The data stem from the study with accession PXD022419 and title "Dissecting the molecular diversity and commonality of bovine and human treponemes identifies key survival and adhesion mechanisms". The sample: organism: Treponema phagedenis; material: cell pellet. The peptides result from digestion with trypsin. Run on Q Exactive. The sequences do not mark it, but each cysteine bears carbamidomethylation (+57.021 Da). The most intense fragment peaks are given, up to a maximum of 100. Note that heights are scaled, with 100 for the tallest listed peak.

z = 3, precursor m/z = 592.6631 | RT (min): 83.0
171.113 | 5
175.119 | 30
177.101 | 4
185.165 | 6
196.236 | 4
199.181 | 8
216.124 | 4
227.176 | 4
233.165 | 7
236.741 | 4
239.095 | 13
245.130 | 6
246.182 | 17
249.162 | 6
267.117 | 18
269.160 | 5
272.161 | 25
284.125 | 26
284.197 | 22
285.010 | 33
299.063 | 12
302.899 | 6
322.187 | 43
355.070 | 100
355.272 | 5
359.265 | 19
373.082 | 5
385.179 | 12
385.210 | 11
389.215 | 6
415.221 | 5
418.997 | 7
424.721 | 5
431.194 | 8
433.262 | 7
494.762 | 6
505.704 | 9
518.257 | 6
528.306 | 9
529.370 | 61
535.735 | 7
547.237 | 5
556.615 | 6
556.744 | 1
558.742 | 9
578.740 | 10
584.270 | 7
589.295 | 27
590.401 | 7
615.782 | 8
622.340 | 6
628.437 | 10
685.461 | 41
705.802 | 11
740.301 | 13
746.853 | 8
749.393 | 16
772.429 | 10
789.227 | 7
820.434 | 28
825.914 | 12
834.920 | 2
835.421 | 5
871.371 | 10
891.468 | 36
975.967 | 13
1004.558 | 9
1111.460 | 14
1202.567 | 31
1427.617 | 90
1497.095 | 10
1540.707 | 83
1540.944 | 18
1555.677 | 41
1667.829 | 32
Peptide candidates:
* IIATELMIAAQALDFR, probability 0.99
Modifications: none | Formula: C80H134N20O23S | Share of listed intensity explained: 16% | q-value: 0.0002 | Measured neutral mass: 1774.967 Da
Annotated peaks: 322.187 (y2) | 891.468 (y8) | 175.119 (y1) | 820.434 (y7) | 749.393 (y6) | 772.429 (b7) | 528.306 (b5) | 1004.558 (y9) | 199.181 (a2) | 227.176 (b2)